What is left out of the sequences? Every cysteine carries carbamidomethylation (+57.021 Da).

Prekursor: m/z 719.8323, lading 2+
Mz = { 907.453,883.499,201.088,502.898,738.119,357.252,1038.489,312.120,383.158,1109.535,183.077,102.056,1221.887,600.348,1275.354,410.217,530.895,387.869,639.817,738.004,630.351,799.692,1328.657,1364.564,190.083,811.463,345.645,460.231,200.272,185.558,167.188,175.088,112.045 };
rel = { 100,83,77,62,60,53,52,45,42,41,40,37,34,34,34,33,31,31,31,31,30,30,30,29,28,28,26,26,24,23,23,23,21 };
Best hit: EAEAMNYEGSPIK, confident, 99%
Monoisotopic mass: 1437.6446 Da
Observed mass: 1437.650 Da
Residues whose order the peaks leave open: E1-A2, N6-Y7, E8-S10, P11-K13
Interpreted peaks: a1+ 102.056, b2-H2O+ 183.077, b2+ 201.088, b3-H2O+ 312.120, y3+ 357.252, b4-H2O+ 383.158, y6+ 630.351, y8+ 907.453, y9+ 1038.489, y10+ 1109.535

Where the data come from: Experimental condition: organism: Schmidingerella; strain: SPMC 176; material: shells; medium: artificial seawater with f/2 medium, fed Heterocapsa triquetra and Isochrysis galbana; extract: proteinase K then trypsin digest. Cleavage enzyme: trypsin. Mass spectrometer Q Exactive, fragmentation HCD.